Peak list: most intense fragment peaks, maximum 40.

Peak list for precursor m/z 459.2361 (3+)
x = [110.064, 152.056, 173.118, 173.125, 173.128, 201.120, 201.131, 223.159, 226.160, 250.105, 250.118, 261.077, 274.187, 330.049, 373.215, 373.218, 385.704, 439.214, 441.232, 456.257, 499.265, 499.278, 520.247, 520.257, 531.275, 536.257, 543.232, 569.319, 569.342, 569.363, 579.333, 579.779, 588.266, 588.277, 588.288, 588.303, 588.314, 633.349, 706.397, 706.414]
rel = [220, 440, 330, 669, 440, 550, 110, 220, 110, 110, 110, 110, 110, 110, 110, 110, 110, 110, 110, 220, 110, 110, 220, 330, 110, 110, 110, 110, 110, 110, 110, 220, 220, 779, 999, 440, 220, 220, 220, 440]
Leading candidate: TVNYQHIM(ox)PTR
Certainty: secure
Modified residues: oxidation on M8
Theoretical neutral mass: 1374.6714 Da
Precursor mass error: +10.9 ppm
Cleavages seen: 5 of 10
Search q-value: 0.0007
Protein: 60S ribosomal protein L27 (CHLRE_17g701650v5, A8IQC1)
Position in protein: 74-84
Species: Chlamydomonas reinhardtii
Order taken from the database: T1-V2, N3-Q5, P9-R11
Ions assigned: 173.13 a2, 201.12 b2, 373.22 y3, 385.70 y6++, 456.26 y4-CH4SO, 520.26 y4, 543.23 NYQH internal, 569.34 y5-CH4SO, 579.78 y9-NH3++, 588.28 b5-H2O, 588.29 y9++, 633.35 y5, 706.40 y6-CH4SO

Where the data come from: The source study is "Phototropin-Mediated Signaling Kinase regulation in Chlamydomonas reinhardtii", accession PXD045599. Derived from Chlamydomonas reinhardtii. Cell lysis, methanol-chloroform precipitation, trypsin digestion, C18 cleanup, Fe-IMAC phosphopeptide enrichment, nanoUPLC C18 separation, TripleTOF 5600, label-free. Protein digestion was performed with trypsin. Data were collected on TripleTOF 5600.